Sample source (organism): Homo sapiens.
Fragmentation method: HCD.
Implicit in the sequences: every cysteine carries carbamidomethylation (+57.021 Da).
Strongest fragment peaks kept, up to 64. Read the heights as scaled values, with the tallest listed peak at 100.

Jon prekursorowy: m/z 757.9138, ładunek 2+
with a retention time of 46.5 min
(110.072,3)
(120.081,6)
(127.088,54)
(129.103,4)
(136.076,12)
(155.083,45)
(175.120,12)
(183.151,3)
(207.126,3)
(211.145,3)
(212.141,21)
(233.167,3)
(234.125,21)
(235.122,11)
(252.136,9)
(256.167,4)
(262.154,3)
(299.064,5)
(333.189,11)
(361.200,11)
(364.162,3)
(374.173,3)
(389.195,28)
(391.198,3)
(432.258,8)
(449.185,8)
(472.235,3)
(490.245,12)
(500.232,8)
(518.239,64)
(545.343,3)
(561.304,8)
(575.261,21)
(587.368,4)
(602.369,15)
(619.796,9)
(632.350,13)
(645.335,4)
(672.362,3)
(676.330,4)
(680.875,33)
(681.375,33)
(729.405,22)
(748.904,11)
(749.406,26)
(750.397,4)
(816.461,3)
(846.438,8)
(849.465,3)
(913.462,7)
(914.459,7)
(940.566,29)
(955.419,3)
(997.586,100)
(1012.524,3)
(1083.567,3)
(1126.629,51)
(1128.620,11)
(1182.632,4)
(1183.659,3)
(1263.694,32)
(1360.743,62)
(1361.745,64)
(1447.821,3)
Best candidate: GPPHEGPLQGLVASR
Confidence in the match: almost certain, 99%
Mods: none; Precursor mass error: +8.5 ppm; Matched intensity: 86%; Bond coverage: 12 of 14; Organism: Homo sapiens; Order taken from the database: P7-Q9
Peaks accounted for:
175.120,y1+
262.154,y2+
333.189,y3+
432.258,y4+
545.343,y5+
602.369,y6+
940.566,y9+
997.586,y10+
1126.629,y11+
1263.694,y12+
632.350,y12++
1360.743,y13+
680.875,y13++
729.405,y14++
155.083,b2+
252.136,b3+
389.195,b4+
518.239,b5+
575.261,b6+
913.462,b9+
1083.567,b11+
1182.632,b12+
672.362,y13-NH3++
234.125,b3-H2O+
500.232,b5-H2O+
127.088,a2+
361.200,a4+
490.245,a5+
748.904,precursor-H2O++
749.406,precursor-NH3++
183.151,int(PL-CO)
207.126,int(PH-CO)
211.145,int(PL)
235.122,int(PH)
364.162,int(PHE)
110.072,imm(H)
681.375,y13++ 13C
914.459,b9+ 13C
1361.745,y13+ 13C